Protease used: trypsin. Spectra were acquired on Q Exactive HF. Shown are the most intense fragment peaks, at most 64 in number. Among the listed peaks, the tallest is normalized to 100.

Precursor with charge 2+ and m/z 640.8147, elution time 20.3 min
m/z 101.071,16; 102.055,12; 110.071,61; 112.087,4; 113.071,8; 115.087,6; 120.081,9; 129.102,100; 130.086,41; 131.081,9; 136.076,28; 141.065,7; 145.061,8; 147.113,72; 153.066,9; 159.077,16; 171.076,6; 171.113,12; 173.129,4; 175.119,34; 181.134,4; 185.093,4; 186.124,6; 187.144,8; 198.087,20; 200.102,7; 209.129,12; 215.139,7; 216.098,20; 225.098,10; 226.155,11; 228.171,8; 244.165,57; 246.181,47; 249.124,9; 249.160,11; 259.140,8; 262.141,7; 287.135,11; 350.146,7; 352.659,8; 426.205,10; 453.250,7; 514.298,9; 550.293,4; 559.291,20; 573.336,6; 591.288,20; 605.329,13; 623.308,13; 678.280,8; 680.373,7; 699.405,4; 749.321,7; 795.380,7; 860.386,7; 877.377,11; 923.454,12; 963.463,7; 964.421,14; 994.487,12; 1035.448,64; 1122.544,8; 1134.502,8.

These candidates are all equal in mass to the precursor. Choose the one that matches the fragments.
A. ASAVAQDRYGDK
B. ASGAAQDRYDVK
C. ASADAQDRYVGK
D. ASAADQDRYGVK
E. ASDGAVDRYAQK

It's B: ASGAAQDRYDVK.

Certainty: confident, 99%
Identified fragments: 101.07 -> Imm-Q | 112.09 -> Imm-R-NH3 | 129.10 -> y1-H2O | 130.09 -> y1-NH3 | 131.08 -> a2 | 136.08 -> Imm-Y | 141.07 -> b2-H2O | 147.11 -> y1 | 159.08 -> b2 | 198.09 -> b3-H2O | 200.10 -> int GAA | 216.10 -> b3 | 228.17 -> y2-H2O | 246.18 -> y2 | 259.14 -> a4 | 287.14 -> b4 | 680.37 -> y5 | 923.45 -> y7 | 994.49 -> y8 | 1035.45 -> b10 | 1122.54 -> y10 | 1134.50 -> b11